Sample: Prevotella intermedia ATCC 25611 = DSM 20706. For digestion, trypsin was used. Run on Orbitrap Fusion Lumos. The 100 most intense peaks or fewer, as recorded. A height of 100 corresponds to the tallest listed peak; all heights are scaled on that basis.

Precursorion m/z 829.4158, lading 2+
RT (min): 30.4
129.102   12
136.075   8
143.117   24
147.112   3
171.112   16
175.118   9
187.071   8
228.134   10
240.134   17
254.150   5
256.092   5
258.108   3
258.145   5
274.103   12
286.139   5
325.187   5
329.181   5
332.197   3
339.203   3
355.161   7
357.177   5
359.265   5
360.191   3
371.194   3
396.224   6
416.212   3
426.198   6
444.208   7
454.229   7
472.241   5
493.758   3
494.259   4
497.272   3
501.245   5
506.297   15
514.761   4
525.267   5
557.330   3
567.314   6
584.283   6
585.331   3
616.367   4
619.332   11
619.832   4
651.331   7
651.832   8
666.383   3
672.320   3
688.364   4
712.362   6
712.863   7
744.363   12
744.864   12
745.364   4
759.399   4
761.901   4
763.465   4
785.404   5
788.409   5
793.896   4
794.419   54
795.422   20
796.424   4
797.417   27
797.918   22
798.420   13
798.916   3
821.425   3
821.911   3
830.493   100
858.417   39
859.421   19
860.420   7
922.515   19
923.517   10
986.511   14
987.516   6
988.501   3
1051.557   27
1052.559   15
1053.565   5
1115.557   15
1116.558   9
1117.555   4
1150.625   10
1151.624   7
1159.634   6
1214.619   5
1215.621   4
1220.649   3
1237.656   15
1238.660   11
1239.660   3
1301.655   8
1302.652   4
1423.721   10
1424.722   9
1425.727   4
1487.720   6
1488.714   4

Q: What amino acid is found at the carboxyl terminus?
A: R = arginine.

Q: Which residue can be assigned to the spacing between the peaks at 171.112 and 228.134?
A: A difference of 57.022 is observed; it matches glycine (G), residue mass 57.021.

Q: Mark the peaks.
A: 175.12 = y1+ | 501.25 = y3+ | 858.42 = y6+ | 986.51 = y7+ | 493.76 = y7++ | 1115.56 = y8+ | 1214.62 = y9+ | 1301.66 = y10+ | 651.33 = y10++ | 1487.72 = y12+ | 744.36 = y12++ | 793.90 = y13++ | 171.11 = b2+ | 228.13 = b3+ | 357.18 = b4+ | 444.21 = b5+ | 672.32 = b7+ | 584.28 = y4-CH4SO+ | 794.42 = y6-CH4SO+ | 922.52 = y7-CH4SO+ | 1051.56 = y8-CH4SO+ | 1150.63 = y9-CH4SO+ | 1237.66 = y10-CH4SO+ | 619.33 = y10-CH4SO++ | 1423.72 = y12-CH4SO+ | 712.36 = y12-CH4SO++ | 761.90 = y13-CH4SO++ | 426.20 = b5-H2O+ | 525.27 = b6-H2O+ | 143.12 = a2+ | 329.18 = a4+ | 416.21 = a5+ | 797.42 = p-CH4SO++ | 256.09 = internal GES-H2O | 274.10 = internal GES | 286.14 = internal VGE | 136.08 = Y immonium | 494.26 = y7++ iso1 | 619.83 = y10-CH4SO++ iso1 | 651.83 = y10++ iso1 | 712.86 = y12-CH4SO++ iso1 | 744.86 = y12++ iso1 | 745.36 = y12++ iso2 | 795.42 = y6-CH4SO+ iso1 | 796.42 = y6-CH4SO+ iso2 | 797.92 = p-CH4SO++ iso1 | 798.42 = p-CH4SO++ iso2 | 798.92 = p-CH4SO++ iso3 | 859.42 = y6+ iso1 | 860.42 = y6+ iso2 | 923.52 = y7-CH4SO+ iso1 | 987.52 = y7+ iso1 | 1052.56 = y8-CH4SO+ iso1 | 1053.57 = y8-CH4SO+ iso2 | 1116.56 = y8+ iso1 | 1117.56 = y8+ iso2 | 1151.62 = y9-CH4SO+ iso1 | 1215.62 = y9+ iso1 | 1238.66 = y10-CH4SO+ iso1 | 1239.66 = y10-CH4SO+ iso2 | 1302.65 = y10+ iso1 | 1424.72 = y12-CH4SO+ iso1 | 1425.73 = y12-CH4SO+ iso2 | 1488.71 = y12+ iso1

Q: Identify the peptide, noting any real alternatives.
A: AVGESVEKPLM(ox)YYR
Estimated confidence: 99%

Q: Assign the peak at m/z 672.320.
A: That peak, m/z 672.320, is b7+: the first 7 residues (AVGESVE), charge 1+.

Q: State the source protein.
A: UDP-glucose 4-epimerase (galE, A0A2D3LLG2), residues 88 to 101.